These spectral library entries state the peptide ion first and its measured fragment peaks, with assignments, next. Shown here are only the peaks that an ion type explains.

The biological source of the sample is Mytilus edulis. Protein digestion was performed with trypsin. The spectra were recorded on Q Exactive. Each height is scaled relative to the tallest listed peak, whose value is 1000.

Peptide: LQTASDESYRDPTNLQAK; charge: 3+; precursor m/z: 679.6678
147.113/237 y1
200.139/200 y2-H2O
218.150/380 y2
225.122/391 b2-NH3
242.149/774 b2
328.197/159 y3-H2O
329.180/250 y3-NH3
343.198/114 b3
346.208/222 y3
459.292/124 y4
646.833/147 y11++
711.354/310 y12++
768.868/145 y13++
769.367/160 y13++ isotope
771.438/629 y7
812.381/301 y14++
812.882/392 y14++ isotope
847.896/314 y15++
848.401/377 y15++ isotope
889.919/153 y16-NH3++
898.427/1000 y16++
953.943/184 y17-NH3++
954.440/247 y17-NH3++ isotope
1578.706/193 b14
1579.706/210 b14 isotope
Estimated probability: 99%

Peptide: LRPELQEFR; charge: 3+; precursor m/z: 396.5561
84.044/402 Imm-E-H2O
86.096/1000 Imm-L/I
101.071/157 Imm-Q
102.055/48 Imm-E
112.087/49 Imm-R-NH3
120.080/488 Imm-F
158.092/131 y1-NH3
175.118/318 y1
199.107/127 internal PE-CO
217.112/35 y3-H2O++
227.102/107 internal PE
248.646/40 b4++
253.165/503 b2-NH3
254.162/86 internal RP
270.191/279 b2
281.140/66 y4-H2O++
305.162/86 y2-NH3
322.186/458 y2
367.244/47 b3
433.217/100 y3-H2O
451.227/393 y3
468.291/290 a4
496.285/946 b4
561.277/36 y4-H2O
562.259/469 y4-NH3
579.285/281 y4
581.374/106 a5
609.367/155 b5
692.368/37 y5
Estimated probability: 99%

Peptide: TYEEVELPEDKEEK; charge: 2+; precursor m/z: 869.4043
129.102/102 y1-H2O
136.075/128 Imm-Y
147.113/75 y1
201.122/97 internal EV-CO
229.119/90 internal EV
237.122/902 a2
259.091/182 internal EE
265.116/438 b2
394.160/135 b3
523.201/134 b4
533.284/149 y4
648.317/164 y5
664.317/103 y11-NH3++
874.415/1000 y7
987.491/210 y8
1116.533/211 y9
1473.666/164 y12
Estimated probability: 99%

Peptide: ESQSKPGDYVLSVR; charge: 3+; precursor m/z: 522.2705
136.075/521 Imm-Y
158.092/53 y1-NH3
159.111/70 internal SV-CO
175.118/254 y1
187.107/55 internal SV
189.087/54 a2
198.086/52 internal SQ-H2O
198.123/45 internal SK-H2O
199.071/72 b2-H2O
201.122/149 internal LS
216.096/50 internal SQ
216.133/95 internal SK
235.143/49 internal YV-CO
257.160/57 y2-NH3
263.138/96 internal YV
270.108/133 internal PGD
274.186/54 y2
327.128/56 b3-H2O
344.192/60 y3-NH3
361.218/477 y3
398.201/50 internal KPGD
414.159/54 b4-H2O
433.168/85 internal PGDY
456.290/54 y4-H2O
457.275/48 y4-NH3
474.301/1000 y4
503.269/95 y9++
573.369/290 y5
736.433/134 y6
811.355/213 b8-H2O
908.486/110 y8
974.416/74 b9-H2O
1005.531/505 y9
Estimated probability: 99%

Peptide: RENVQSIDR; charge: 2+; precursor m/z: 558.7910
84.045/53 Imm-E-H2O
86.097/210 Imm-L/I
101.071/23 Imm-Q
112.087/157 Imm-R-NH3
157.108/70 y1-H2O
158.092/129 y1-NH3
173.128/24 internal SI-CO
175.119/1000 y1
201.123/29 internal SI
241.131/97 b4-H2O++
273.117/116 y2-NH3
286.149/75 b2
316.148/81 internal SID
490.259/32 y4
499.262/68 b4
549.790/68 precursor-H2O++
550.278/684 precursor-NH3++
601.291/26 y5-NH3
610.294/22 b5-NH3
627.314/93 b5
686.357/56 a6
696.340/26 b6-H2O
697.322/53 b6-NH3
714.346/125 b6
717.389/55 y6
799.438/83 a7
827.429/65 b7
831.436/94 y7
925.434/92 b8-NH3
942.463/371 b8
960.469/176 y8
Estimated probability: 99%

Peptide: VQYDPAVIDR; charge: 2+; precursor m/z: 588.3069
84.044/139 Imm-Q-NH3
86.096/391 Imm-L/I
88.039/49 Imm-D
101.071/145 Imm-Q
136.075/116 Imm-Y
143.117/306 internal AV-CO
169.096/65 internal PA
171.112/88 internal AV
175.118/263 y1
185.090/59 internal DP-CO
200.139/32 a2
211.106/128 b2-NH3
213.086/26 internal DP
228.133/277 b2
268.164/54 internal PAV
335.697/57 y6++
403.226/61 y3
502.295/25 y4
529.766/68 y9-H2O++
653.352/25 y6-NH3
670.385/1000 y6
768.387/24 y7-NH3
785.408/89 y7
948.477/290 y8
1059.503/58 y9-NH3
Estimated probability: 99%